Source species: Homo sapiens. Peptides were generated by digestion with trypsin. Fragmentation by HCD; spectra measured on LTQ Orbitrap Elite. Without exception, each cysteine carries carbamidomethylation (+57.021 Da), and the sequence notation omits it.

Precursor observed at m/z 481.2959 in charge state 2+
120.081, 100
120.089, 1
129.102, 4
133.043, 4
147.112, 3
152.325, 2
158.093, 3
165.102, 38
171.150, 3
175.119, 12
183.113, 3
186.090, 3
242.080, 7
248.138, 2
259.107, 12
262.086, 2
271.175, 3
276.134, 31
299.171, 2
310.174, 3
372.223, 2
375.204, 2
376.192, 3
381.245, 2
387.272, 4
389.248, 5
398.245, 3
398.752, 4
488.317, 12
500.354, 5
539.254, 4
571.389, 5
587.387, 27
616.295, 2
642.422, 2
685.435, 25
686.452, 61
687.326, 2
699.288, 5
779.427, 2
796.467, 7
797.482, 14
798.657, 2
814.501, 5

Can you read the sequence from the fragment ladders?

The uncharged mass of the precursor at m/z 481.2959 (2+) is 960.577 Da.

y ladder (C-terminus first), start = water + proton (19.018):
y1 175.119: +156.101 = R
y3 389.248: +214.129 = possibly L/I + T
y4 488.317: +99.069 = V
y5 587.387: +99.070 = V
y6 686.452: +99.065 = V
y7 814.501: +128.049 = Q
Final y -> MH+: 147.08 = F

b series (read from the N-terminus; start 1.007, a proton):
b2 276.134: +275.127 = possibly F + Q, or K + M(+15.99)
b3 375.204: +99.070 = V

Putting the steps together: FQVVV<214.129>R. This is not a full sequence.

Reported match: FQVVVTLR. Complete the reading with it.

TL weighs 214.132, for the gap of 214.129.
Calculated mass 960.576 Da; observed 960.577 Da.

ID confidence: near certain, 99%
Annotation: 120.081 (imm. F), 158.093 (y1-17), 175.119 (y1), 248.138 (a2), 259.107 (b2-17), 271.175 (y2-17), 276.134 (b2), 372.223 (y3-17), 375.204 (b3), 389.248 (y3), 398.752 (y7-18^2+), 488.317 (y4), 587.387 (y5), 686.452 (y6), 797.482 (y7-17), 814.501 (y7)